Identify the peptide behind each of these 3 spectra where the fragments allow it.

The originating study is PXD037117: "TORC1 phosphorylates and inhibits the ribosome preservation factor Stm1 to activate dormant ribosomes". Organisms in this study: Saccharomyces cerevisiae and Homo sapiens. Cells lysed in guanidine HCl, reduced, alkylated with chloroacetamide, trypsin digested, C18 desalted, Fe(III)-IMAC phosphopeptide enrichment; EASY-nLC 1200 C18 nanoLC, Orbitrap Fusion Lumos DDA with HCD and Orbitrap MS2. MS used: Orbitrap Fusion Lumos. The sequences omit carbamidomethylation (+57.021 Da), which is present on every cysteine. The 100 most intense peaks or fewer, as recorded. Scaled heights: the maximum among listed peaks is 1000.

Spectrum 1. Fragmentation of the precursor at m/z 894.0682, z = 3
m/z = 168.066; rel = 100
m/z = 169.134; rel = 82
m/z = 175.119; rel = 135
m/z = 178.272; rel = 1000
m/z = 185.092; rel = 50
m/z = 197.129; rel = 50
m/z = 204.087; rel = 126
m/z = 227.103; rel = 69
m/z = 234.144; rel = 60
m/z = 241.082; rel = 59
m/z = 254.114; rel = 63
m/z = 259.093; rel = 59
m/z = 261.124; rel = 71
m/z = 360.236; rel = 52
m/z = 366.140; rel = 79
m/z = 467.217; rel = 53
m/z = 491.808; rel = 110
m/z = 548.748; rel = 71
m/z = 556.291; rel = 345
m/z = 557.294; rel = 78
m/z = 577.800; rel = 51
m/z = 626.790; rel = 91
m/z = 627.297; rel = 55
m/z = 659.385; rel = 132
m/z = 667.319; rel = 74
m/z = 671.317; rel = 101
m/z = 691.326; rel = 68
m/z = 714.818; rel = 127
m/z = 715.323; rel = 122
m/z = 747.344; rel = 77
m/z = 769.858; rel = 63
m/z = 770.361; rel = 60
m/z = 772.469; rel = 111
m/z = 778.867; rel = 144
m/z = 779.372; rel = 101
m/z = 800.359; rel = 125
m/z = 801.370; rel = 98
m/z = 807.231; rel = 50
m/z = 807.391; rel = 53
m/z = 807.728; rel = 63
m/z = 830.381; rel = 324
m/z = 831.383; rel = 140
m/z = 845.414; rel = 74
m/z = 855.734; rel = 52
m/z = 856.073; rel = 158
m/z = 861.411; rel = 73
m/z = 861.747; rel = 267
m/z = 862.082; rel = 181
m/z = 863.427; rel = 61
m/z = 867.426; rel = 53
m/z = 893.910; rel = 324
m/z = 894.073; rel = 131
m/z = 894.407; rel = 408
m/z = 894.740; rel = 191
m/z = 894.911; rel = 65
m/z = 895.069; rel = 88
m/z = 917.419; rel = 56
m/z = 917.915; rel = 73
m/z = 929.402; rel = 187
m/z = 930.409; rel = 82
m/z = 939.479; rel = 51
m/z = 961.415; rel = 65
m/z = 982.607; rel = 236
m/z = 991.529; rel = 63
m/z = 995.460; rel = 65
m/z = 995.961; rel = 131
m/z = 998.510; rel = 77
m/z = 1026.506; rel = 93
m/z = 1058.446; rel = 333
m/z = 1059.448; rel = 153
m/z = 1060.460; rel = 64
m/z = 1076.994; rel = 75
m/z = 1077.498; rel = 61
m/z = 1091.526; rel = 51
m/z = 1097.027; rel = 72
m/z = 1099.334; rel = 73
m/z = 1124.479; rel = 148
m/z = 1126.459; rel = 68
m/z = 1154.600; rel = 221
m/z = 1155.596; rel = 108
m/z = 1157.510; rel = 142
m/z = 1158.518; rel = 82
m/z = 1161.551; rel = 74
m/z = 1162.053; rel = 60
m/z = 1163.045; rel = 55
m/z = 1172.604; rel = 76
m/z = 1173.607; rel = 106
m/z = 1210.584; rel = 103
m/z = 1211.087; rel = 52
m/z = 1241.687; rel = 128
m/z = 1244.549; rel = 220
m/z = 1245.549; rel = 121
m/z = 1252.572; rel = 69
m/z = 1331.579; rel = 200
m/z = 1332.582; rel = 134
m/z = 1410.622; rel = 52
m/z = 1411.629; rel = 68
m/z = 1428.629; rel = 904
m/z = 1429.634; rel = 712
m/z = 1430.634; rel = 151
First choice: YPESNRT(+79.97)PVKPSSVEEEDSFFR
Confidence: 0.90
Runners-up: YPES(+79.97)NRTPVKPSSVEEEDSFFR (prob. 0.05)
Mass error: -1.0 ppm; Precursor neutral mass: 2679.183 Da
Fragment ions, assuming the first:
- 175.119: y1+
- 556.291: y4+
- 671.317: y5+
- 800.359: y6+
- 929.402: y7+
- 1058.446: y8+
- 1157.510: y9+
- 1244.549: y10+
- 1331.579: y11+
- 1428.629: y12+
- 714.818: y12++
- 778.867: y13++
- 261.124: b2+
- 747.344: b6+
- 1124.479: b9+
- 1252.572: b10+
- 626.790: b10++
- 1410.622: y12-H2O+
- 769.858: y13-H2O++
- 1097.027: y19-H3PO4++
- 1161.551: y20-H3PO4++
- 830.381: b7-H3PO4+
- 1026.506: b9-H3PO4+
- 1154.600: b10-H3PO4+
- 577.800: b10-H3PO4++
- 861.411: prec-H3PO4+++
- 894.073: prec+++
- 169.134: PV-CO internal
- 185.092: PS internal
- 197.129: PV internal
- 227.103: PE internal
- 241.082: EE-H2O internal
- 259.093: EE internal
- 557.294: y4+ isotope
- 627.297: b10++ isotope
- 715.323: y12++ isotope
- 770.361: y13-H2O++ isotope
- 779.372: y13++ isotope
- 801.370: y6+ isotope
- 831.383: b7-H3PO4+ isotope
- 894.407: prec+++ isotope
- 894.740: prec+++ 2nd isotope
- 895.069: prec+++ 3rd isotope
- 930.409: y7+ isotope
- 1059.448: y8+ isotope
- 1060.460: y8+ 2nd isotope
- 1155.596: b10-H3PO4+ isotope
- 1158.518: y9+ isotope
- 1162.053: y20-H3PO4++ isotope
- 1245.549: y10+ isotope
- 1332.582: y11+ isotope
- 1411.629: y12-H2O+ isotope
- 1429.634: y12+ isotope
- 1430.634: y12+ 2nd isotope

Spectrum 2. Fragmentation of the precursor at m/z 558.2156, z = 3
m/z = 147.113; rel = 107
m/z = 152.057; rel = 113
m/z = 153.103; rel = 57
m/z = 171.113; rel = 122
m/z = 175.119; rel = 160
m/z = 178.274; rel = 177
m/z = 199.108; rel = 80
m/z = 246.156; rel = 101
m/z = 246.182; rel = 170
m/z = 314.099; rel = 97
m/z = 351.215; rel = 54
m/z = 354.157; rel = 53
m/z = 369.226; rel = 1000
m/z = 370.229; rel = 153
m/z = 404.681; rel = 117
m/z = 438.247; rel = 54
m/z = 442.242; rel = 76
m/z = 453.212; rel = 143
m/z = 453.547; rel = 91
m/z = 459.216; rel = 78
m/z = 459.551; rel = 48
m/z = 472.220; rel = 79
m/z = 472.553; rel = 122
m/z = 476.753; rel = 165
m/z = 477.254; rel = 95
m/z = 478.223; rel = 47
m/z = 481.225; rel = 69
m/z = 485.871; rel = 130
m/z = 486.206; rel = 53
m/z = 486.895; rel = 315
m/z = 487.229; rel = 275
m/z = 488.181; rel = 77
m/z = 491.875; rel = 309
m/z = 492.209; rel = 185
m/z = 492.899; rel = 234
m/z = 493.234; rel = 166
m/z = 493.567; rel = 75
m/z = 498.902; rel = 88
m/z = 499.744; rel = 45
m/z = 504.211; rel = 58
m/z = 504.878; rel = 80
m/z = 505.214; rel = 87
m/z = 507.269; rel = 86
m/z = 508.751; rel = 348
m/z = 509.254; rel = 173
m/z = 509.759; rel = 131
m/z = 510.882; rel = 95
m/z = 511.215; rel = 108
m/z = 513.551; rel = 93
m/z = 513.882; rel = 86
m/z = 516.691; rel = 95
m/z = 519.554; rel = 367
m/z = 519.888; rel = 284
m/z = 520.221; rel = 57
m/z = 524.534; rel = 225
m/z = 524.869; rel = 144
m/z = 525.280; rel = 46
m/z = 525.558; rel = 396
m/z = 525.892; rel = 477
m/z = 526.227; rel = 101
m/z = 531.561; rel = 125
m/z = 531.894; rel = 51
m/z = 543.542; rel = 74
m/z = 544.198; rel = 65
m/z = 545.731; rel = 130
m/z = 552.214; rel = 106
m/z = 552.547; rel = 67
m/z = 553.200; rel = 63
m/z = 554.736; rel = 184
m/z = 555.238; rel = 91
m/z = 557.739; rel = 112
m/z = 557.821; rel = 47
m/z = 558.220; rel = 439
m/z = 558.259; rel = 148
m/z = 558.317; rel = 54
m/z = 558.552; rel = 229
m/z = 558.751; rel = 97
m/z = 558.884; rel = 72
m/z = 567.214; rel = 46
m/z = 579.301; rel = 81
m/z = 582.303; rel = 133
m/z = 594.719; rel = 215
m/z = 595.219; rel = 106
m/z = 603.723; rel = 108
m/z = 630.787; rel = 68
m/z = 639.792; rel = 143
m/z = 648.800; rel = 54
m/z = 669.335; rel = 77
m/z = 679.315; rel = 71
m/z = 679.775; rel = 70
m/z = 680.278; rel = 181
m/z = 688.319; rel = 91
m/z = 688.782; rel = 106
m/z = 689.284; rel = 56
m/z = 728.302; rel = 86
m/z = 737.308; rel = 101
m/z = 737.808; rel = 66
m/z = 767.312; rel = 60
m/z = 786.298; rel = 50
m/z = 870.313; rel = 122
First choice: TPSRHS(+79.97)CSGSS(+79.97)PPR
Confidence: 0.95
Runners-up: none
Mass error: +1.4 ppm; Precursor neutral mass: 1671.625 Da
Fragment ions:
- 175.119: y1+
- 369.226: y3+
- 680.278: y6+
- 767.312: y7+
- 786.298: y13++
- 524.534: y13+++
- 199.108: b2+
- 442.242: b4+
- 579.301: b5+
- 351.215: y3-H2O+
- 438.247: y4-H3PO4+
- 525.280: y5-H3PO4+
- 582.303: y6-H3PO4+
- 669.335: y7-H3PO4+
- 567.214: y10-H3PO4++
- 688.782: y12-H3PO4++
- 737.308: y13-H3PO4++
- 404.681: b7-H3PO4++
- 488.181: b8-H2O++
- 516.691: b9-H2O++
- 603.723: b11-H3PO4++
- 171.113: a2+
- 525.558: prec-H3PO4+++
- 552.214: prec-H2O+++
- 558.220: prec+++
- 370.229: y3+ isotope
- 524.869: y13+++ isotope
- 525.892: prec-H3PO4+++ isotope
- 526.227: prec-H3PO4+++ 2nd isotope
- 552.547: prec-H2O+++ isotope
- 558.552: prec+++ isotope
- 558.884: prec+++ 2nd isotope
- 689.284: y12-H3PO4++ isotope
- 737.808: y13-H3PO4++ isotope

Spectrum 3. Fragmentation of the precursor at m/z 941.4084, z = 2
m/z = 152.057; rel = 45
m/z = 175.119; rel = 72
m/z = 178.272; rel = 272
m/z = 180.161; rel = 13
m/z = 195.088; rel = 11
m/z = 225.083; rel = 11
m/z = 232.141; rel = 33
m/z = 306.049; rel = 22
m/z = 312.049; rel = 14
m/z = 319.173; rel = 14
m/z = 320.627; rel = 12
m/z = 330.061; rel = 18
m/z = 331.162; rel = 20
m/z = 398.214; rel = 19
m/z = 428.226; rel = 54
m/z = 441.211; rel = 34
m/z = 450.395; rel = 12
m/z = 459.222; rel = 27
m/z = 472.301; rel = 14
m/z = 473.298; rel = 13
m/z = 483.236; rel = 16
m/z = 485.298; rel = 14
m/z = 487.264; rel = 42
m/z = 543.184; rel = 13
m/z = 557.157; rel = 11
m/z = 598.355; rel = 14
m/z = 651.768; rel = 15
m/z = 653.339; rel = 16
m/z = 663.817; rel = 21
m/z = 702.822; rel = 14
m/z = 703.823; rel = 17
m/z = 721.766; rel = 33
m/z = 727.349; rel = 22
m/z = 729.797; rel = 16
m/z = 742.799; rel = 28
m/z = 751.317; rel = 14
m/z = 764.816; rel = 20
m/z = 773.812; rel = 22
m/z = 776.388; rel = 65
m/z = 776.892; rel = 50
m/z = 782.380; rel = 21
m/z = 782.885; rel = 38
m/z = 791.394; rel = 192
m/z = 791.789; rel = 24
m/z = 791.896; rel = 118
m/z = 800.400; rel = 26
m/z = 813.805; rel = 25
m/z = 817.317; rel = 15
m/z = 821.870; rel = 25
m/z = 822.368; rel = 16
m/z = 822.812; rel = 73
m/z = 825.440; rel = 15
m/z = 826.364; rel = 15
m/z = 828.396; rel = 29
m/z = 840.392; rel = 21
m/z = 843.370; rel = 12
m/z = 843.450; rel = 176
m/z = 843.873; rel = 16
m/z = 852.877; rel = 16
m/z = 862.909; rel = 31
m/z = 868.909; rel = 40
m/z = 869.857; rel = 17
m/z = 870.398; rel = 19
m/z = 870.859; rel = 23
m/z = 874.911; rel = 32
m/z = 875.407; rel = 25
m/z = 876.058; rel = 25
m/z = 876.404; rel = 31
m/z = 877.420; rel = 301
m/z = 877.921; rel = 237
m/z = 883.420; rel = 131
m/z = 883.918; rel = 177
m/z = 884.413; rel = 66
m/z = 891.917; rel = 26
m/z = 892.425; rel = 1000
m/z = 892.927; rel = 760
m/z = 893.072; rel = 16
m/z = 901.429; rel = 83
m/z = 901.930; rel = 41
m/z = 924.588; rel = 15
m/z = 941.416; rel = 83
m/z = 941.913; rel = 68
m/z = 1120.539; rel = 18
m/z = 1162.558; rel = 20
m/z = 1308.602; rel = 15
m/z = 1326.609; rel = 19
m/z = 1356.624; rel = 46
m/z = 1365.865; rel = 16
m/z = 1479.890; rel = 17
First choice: SDKQYAENYTRPS(+79.97)SR
Confidence: 0.50
Runners-up: SDKQYAENYTRPSS(+79.97)R (prob. 0.45)
Precursor neutral mass: 1880.802 Da
Fragment ions, assuming the first:
- 175.119: y1+
- 840.392: y13++
- 331.162: b3+
- 459.222: b4+
- 1356.624: b11+
- 727.349: b12++
- 428.226: y4-H3PO4+
- 1162.558: y10-H3PO4+
- 791.394: y13-H3PO4++
- 441.211: b4-H2O+
- 892.425: prec-H3PO4++
- 941.416: prec++
- 791.896: y13-H3PO4++ isotope
- 892.927: prec-H3PO4++ isotope
- 941.913: prec++ isotope